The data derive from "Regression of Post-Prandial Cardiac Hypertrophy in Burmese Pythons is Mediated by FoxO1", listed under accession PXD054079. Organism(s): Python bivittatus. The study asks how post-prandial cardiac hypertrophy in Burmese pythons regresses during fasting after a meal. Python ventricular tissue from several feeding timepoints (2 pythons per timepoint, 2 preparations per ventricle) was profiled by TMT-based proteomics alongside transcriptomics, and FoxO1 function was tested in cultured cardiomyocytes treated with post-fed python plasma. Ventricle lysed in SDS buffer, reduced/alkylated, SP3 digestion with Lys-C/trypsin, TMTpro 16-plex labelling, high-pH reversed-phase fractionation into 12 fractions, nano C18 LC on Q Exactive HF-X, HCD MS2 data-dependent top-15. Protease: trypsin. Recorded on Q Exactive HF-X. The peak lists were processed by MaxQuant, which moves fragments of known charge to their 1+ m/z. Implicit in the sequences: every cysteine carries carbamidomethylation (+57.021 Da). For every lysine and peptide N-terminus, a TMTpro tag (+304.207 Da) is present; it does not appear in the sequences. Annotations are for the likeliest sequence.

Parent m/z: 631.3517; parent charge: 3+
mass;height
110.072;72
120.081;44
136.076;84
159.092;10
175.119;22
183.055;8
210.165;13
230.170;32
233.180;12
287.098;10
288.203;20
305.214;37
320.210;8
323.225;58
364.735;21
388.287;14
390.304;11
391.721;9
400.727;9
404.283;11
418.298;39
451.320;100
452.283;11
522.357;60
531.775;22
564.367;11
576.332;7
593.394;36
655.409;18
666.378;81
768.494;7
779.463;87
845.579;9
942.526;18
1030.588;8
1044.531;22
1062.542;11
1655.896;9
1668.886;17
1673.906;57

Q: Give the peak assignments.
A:
451.320	y(1)
522.357	y(2)
593.394	y(3)
452.283	b(1)
666.378	b(3)
779.463	b(4)
942.526	b(5)
287.098	internal GND
120.081	immonium F
136.076	immonium Y
305.214	cleaved tag

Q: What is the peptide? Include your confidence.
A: FVDLYGNDAAAK
Assignment confidence: 95%
Could also be: none

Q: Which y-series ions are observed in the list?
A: y1, y2 and y3.

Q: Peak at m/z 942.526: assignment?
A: The ion observed at m/z 942.526 is b(5). It represents the first 5 residues (FVDLY), charge 1+.

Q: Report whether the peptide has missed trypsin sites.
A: Zero.

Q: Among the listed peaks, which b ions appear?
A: b1, b3, b4 and b5.